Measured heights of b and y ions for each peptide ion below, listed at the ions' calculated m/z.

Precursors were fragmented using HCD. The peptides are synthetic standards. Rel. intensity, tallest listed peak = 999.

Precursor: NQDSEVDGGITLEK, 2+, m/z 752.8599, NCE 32
147.113	286	y1
243.109	816	b2
276.155	294	y2
358.136	311	b3
389.239	296	y3
445.168	103	b4
490.287	691	y4
574.210	77	b5
603.371	87	y5
660.393	122	y6
673.279	27	b6
717.414	743	y7
832.441	999	y8
931.509	727	y9
1060.552	280	y10
1147.584	480	y11
1262.611	679	y12

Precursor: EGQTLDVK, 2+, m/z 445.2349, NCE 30
147.113	519	y1
187.071	29	b2
246.181	999	y2
288.174	6	y5²⁺
315.130	31	b3
352.203	7	y6²⁺
361.208	701	y3
416.178	6	b4
474.292	468	y4
575.340	713	y5
644.289	10	b6
703.398	62	y6
760.420	107	y7

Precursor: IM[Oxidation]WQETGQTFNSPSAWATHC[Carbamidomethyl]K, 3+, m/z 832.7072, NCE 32
147.113	110	y1
261.127	892	b2
307.143	346	y2
437.205	45	y7²⁺
444.202	533	y3
447.206	184	b3
480.721	51	y8²⁺
529.248	420	y9²⁺
545.250	497	y4
572.764	89	y10²⁺
575.265	120	b4
616.287	478	y5
703.320	52	y12²⁺
704.307	122	b5
753.843	83	y13²⁺
802.366	381	y6
805.355	82	b6
846.383	100	y15²⁺
862.376	63	b7
873.404	178	y7
896.907	86	y16²⁺
960.436	260	y8
961.429	221	y17²⁺
990.435	65	b8
1057.488	999	y9
1091.483	47	b9
1118.497	149	y19²⁺
1144.520	431	y10
1258.563	346	y11
1405.632	150	y12
1691.760	40	y15
1792.807	37	y16

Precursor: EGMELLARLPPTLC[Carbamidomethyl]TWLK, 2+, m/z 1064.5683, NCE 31
147.113	152	y1
187.071	20	b2
260.197	315	y2
318.112	52	b3
446.276	260	y3
447.154	69	b4
547.324	194	y4
555.802	14	b10²⁺
560.238	107	b5
654.853	56	b12²⁺
673.323	68	b6
692.892	14	y11²⁺
707.354	192	y5
711.395	58	b13²⁺
728.411	18	y12²⁺
744.360	37	b7
784.953	37	y13²⁺
791.410	64	b14²⁺
820.439	78	y6
841.495	146	y14²⁺
900.461	408	b8
906.016	42	y15²⁺
921.486	55	y7
934.974	120	b16²⁺
971.536	34	y16²⁺
991.516	104	b17²⁺
1000.047	190	y17²⁺
1013.545	999	b9
1018.539	116	y8
1110.598	111	b10
1115.592	609	y9
1228.676	114	y10
1308.698	74	b12
1384.777	53	y11
1421.782	182	b13
1455.814	75	y12
1568.898	19	y13
1581.813	64	b14
1682.860	68	b15
1868.940	35	b16